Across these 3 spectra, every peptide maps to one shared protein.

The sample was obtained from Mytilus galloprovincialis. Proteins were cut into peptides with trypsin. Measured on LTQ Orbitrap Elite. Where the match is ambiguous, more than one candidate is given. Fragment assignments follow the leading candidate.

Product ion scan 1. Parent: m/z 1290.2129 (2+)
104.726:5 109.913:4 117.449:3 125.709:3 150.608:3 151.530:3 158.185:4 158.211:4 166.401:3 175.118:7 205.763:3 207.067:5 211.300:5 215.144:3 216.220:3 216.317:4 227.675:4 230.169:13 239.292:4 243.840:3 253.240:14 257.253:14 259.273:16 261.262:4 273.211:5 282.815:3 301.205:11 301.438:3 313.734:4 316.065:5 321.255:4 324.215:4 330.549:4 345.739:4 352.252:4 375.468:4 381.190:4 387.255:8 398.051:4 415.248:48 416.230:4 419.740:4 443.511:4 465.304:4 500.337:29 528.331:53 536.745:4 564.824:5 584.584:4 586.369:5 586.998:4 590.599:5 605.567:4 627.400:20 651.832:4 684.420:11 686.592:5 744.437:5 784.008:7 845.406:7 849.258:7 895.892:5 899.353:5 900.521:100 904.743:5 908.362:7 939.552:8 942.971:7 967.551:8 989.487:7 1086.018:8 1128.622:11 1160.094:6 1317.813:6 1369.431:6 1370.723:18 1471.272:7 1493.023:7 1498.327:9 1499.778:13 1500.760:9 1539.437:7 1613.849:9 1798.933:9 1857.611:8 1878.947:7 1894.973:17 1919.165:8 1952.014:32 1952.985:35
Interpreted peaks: {"y(1)": 175.118, "intact tag": 230.169, "a(1)": 273.211, "b(1)": 301.205, "a(2)": 387.255, "b(2)": 415.248, "a(3)": 500.337, "b(3)": 528.331, "y(12) 2+": 564.824, "y(6)": 586.369, "b(4)": 627.400, "b(5)": 684.420, "y(8)": 744.437, "y(10)": 900.521, "a(7)": 939.552, "b(7)": 967.551, "y(12)": 1128.622, "y(14)": 1370.723, "y(15)": 1499.778, "y(17)": 1798.933, "y(18)-NH3": 1878.947}
Candidate: [+229.1629]-ANIVGPWIENQLDGVASIGVAAR
Estimated confidence: confident, 99%

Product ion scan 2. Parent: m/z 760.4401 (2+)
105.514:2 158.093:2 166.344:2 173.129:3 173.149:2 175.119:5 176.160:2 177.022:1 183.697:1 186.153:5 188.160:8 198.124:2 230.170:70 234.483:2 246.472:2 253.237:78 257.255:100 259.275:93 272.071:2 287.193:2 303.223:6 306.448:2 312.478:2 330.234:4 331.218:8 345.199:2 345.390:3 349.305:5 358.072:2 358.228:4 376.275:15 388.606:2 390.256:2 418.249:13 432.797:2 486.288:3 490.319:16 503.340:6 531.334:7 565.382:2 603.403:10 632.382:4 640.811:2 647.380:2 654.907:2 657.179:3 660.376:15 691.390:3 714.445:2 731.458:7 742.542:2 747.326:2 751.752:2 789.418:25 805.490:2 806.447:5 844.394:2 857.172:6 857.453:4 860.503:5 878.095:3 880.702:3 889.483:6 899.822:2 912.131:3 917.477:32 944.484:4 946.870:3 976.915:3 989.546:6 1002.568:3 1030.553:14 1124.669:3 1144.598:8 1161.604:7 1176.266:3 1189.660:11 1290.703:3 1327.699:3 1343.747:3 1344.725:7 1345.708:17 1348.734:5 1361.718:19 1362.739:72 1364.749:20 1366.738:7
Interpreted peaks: {"intact tag": 230.170, "a(1)": 303.223, "b(1)": 331.218, "y(1)": 376.275, "a(2)": 390.256, "b(2)": 418.249, "y(2)": 490.319, "a(3)": 503.340, "b(3)": 531.334, "y(3)": 603.403, "a(4)": 632.382, "b(4)": 660.376, "y(4)": 731.458, "b(5)": 789.418, "y(5)": 860.503, "a(6)": 889.483, "b(6)": 917.477, "y(6)": 989.546, "a(7)": 1002.568, "b(7)": 1030.553, "b(8)": 1144.598, "y(8)": 1189.660}
Candidate: [+229.1629]-TSLEEQLNK[+229.1629]
Estimated confidence: confident, 99%

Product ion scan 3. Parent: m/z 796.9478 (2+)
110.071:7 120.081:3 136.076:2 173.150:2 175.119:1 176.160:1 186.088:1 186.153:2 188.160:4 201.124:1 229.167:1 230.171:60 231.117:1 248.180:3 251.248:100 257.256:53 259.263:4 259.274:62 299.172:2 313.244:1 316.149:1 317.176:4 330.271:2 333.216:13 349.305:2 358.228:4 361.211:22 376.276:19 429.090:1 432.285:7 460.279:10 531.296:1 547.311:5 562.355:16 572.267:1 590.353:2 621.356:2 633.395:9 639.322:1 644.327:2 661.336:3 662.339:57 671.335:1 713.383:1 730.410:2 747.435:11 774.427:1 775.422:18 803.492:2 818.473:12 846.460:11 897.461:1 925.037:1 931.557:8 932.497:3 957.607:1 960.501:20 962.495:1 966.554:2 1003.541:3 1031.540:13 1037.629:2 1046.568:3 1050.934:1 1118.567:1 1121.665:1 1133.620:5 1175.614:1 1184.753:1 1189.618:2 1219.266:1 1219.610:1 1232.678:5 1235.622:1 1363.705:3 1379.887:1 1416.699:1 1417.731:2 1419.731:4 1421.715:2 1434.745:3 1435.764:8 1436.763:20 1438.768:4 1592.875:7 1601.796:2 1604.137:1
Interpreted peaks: {"intact tag": 230.171, "IAN internal": 299.172, "SDI internal": 316.149, "a(1)": 333.216, "b(1)": 361.211, "y(1)": 376.276, "a(2)": 432.285, "b(2)": 460.279, "b(3)": 547.311, "y(2)": 562.355, "y(3)": 633.395, "b(4)-H2O": 644.327, "b(4)": 662.339, "y(4)-NH3": 730.410, "y(4)": 747.435, "b(5)": 775.422, "y(5)": 818.473, "b(6)": 846.460, "y(6)": 931.557, "b(7)": 960.501, "a(8)": 1003.541, "b(8)": 1031.540, "y(8)": 1133.620, "y(9)": 1232.678}
Candidate: [+229.1629]-MVSDIANAWK[+229.1629]
Estimated confidence: confident, 99%

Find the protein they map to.
Actinin alpha (MGAL_10B074205, A0A8B6H3U1).

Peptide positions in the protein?
MVSDIANAWK (170-179), ANIVGPWIENQLDGVASIGVAAR (448-470), TSLEEQLNK (471-479).

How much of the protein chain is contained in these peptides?
42/701 residues (6%).